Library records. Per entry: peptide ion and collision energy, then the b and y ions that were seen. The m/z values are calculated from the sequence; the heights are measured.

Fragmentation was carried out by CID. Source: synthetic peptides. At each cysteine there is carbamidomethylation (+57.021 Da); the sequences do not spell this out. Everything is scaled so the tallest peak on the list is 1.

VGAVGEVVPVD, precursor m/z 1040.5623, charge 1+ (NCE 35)
327.203  0.010 b4
330.166  0.010 y3
429.234  0.020 y4
513.267  0.080 b6
612.335  0.400 b7
711.404  1.000 b8
714.367  0.010 y7
808.456  0.050 b9
813.435  0.010 y8
907.525  0.220 b10

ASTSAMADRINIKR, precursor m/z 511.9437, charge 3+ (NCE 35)
175.119  0.036 y1
400.267  0.143 y6 2+
457.780  0.107 y7 2+
493.299  0.429 y8 2+
502.745  0.071 b10 2+
558.819  0.571 y9 2+
559.767  0.393 b11 2+
594.338  0.393 y10 2+
637.854  1.000 y11 2+
688.377  0.786 y12 2+
731.893  0.250 y13 2+

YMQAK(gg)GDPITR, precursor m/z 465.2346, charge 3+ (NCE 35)
175.119  0.020 y1
243.655  0.540 y4 2+
276.167  0.090 y2
295.111  0.140 b2
301.169  0.070 y5 2+
329.680  0.010 y6 2+
368.676  0.130 b5 2+
389.251  0.140 y3
397.187  0.020 b6 2+
423.170  0.090 b3
450.749  0.210 y7 2+
454.700  0.560 b7 2+
486.303  1.000 y4
494.207  0.080 b4
503.227  0.020 b8 2+
550.296  0.370 y9 2+
559.769  0.020 b9 2+
601.330  0.070 y5
610.292  0.010 b10 2+
615.817  0.070 y10 2+
658.352  0.200 y6
736.345  0.030 b5
793.366  0.020 b6
908.393  0.120 b7

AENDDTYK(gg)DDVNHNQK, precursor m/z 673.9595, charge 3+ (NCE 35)
201.087  0.030 b2
370.196  0.020 y6 2+
389.214  0.020 y3
427.709  0.040 y7 2+
430.157  0.020 b4
485.223  0.030 y8 2+
526.273  0.020 y4
545.184  0.020 b5
606.292  0.050 y9 2+
640.316  0.040 y5
641.247  0.040 b10 2+
646.231  0.020 b6
687.823  0.070 y10 2+
738.347  0.140 y11 2+
739.385  0.020 y6
795.861  0.130 y12 2+
816.332  0.010 b13 2+
853.374  0.260 y13 2+
854.411  0.030 y7
910.396  1.000 y14 2+
937.383  0.020 b15 2+
969.438  0.020 y8
974.917  0.020 y15 2+

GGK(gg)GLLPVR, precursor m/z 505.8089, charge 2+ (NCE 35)
175.119  0.040 y1
274.187  0.020 y2
357.188  0.440 b3
371.240  1.000 y3
414.210  0.080 b4
448.787  0.620 y7 2+
477.298  0.090 y8 2+
484.324  0.400 y4
527.294  0.270 b5
597.408  0.080 y5
640.378  0.710 b6
654.430  0.620 y6
737.430  0.010 b7
836.499  0.060 b8